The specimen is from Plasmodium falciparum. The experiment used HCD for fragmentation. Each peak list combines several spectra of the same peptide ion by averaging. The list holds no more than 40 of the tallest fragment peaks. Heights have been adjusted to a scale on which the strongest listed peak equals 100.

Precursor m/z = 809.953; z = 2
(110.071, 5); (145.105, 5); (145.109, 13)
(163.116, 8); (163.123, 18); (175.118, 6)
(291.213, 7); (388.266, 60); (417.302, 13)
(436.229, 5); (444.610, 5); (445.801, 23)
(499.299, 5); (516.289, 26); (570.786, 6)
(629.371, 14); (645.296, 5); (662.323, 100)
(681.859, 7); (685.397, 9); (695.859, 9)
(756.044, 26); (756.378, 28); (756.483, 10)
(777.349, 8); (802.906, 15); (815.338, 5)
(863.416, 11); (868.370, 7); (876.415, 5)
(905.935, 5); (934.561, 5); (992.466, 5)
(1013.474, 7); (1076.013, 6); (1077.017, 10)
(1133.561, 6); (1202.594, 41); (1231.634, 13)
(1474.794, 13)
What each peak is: tag ion 145.11; y1 291.21; y2 388.27; b1 417.30; y3-H2O 499.30; b4 756.48; internal-PLEWC[+57.0215]E 815.34; y5 863.42; y6 992.47; y8 1202.59; b7 1231.63
Plausible peptides:
#1 [+144.1021]-K[+144.1021]PLEWC[+57.0215]EPK[+144.1021]	99%
Calculated monoisotopic mass: 1617.8914 Da | Share of listed intensity explained: 32% | Species: Plasmodium falciparum | Order not shown by the fragments: P2-L3, W5-E7